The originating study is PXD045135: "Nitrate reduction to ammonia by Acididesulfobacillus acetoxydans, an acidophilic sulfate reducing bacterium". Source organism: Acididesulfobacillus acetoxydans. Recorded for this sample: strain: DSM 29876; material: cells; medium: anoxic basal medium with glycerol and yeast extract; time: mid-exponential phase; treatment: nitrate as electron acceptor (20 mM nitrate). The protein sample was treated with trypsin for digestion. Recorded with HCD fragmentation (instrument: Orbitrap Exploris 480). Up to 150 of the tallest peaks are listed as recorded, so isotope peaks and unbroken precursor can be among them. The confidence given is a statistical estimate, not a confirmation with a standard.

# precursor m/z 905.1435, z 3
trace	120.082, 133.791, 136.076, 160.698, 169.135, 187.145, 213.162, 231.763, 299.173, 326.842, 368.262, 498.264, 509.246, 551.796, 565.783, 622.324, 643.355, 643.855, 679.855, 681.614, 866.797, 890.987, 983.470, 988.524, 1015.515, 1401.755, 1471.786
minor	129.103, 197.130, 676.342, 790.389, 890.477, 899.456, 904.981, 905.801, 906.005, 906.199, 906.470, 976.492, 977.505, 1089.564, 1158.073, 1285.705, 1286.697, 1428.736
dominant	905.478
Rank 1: QAGDRVEFGGLLGGAPVISVNPFAADR - 0.90
Chemical formula: C120H189N35O37
Calculated mass: 2712.3984 Da
Error: +3.8 ppm
Protein: UPF0210 protein DEACI_1811 (DEACI_1811, A0A8S0W2Z5)
Location: 412-438
Precursor neutral mass: 2712.409 Da
Annotation:
976.492	y9
1285.705	y12
1428.736	b15
1089.564	y10
899.456	prec-NH3+++
676.342	y6
197.130	internal PV
790.389	y7
643.355	y12++
120.082	immonium F
643.855	y12++ isotope
299.173	internal LGGA
565.783	b11++
509.246	b10++
169.135	internal PV-CO
622.324	b12++
213.162	internal VI